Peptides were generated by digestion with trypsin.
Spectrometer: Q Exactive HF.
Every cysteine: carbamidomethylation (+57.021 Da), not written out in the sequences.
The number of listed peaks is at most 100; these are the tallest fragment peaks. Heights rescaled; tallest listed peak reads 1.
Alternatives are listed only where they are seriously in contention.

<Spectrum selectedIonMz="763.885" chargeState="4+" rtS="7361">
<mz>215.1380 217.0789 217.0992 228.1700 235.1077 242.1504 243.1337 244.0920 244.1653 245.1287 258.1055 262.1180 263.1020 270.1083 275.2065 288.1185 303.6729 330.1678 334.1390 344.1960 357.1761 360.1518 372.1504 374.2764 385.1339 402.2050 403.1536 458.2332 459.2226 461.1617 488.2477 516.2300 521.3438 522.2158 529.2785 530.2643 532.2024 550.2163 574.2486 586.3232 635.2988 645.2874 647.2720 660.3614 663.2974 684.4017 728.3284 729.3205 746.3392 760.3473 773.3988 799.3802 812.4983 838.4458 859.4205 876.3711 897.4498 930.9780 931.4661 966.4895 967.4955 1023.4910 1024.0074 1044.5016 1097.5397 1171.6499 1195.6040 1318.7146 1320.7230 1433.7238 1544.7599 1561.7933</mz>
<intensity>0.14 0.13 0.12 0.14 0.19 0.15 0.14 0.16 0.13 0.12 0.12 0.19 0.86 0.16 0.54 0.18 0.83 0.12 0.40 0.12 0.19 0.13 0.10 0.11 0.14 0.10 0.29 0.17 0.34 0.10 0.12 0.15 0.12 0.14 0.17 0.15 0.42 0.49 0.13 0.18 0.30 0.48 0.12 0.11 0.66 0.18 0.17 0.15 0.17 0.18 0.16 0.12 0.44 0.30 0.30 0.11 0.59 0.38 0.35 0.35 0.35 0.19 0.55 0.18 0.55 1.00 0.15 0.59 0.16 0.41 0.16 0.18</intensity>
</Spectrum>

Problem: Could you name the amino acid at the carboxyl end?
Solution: K, lysine.

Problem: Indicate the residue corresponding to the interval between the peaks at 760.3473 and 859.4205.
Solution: Taking the difference yields 99.0732, in agreement with valine (V), residue mass 99.0684.

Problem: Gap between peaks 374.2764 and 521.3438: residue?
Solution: Gap of 147.0674 observed, consistent with residue mass 147.0684 for phenylalanine (F).

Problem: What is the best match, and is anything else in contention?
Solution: FDASEIPVFN(+0.98)AGEIQDFPFDKYFVKK (95%)

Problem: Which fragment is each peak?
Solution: {"int EI-CO": 215.1380, "int SE": 217.0789, "int VK": 228.1700, "a2": 235.1077, "int IQ": 242.1504, "int EI": 243.1337, "int QD": 244.0920, "int FP": 245.1287, "int AGE": 258.1055, "b2": 263.1020, "int ASE-H2O": 270.1083, "y2": 275.2065, "int ASE": 288.1185, "b3": 334.1390, "int PVF": 344.1960, "int IQD": 357.1761, "int DFP": 360.1518, "y3": 374.2764, "b4-H2O": 403.1536, "int PVFN(+0.98)": 459.2226, "int PFDK": 488.2477, "y4": 521.3438, "a5": 522.2158, "b5-H2O": 532.2024, "b5": 550.2163, "y9²⁺": 586.3232, "a6": 635.2988, "b6-H2O": 645.2874, "b6": 663.2974, "y5": 684.4017, "b7": 760.3473, "y6": 812.4983, "b8": 859.4205, "y15²⁺": 930.9780, "y16²⁺": 966.4895, "y17²⁺": 1024.0074, "y18²⁺": 1097.5397, "y9": 1171.6499, "y20²⁺": 1195.6040, "y10": 1318.7146, "y11": 1433.7238, "y12-NH3": 1544.7599, "y12": 1561.7933}

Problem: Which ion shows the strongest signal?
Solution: The signal at m/z 1171.6499 corresponds to y9, namely the last 9 residues (PFDKYFVKK), charge 1+.

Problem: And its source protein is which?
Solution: 3-oxoacyl-[acyl-carrier-protein] synthase 2 (fabF, A0AAX1K2D4), residues 41 to 66.

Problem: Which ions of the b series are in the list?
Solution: b2, b3, b5, b6, b7 and b8.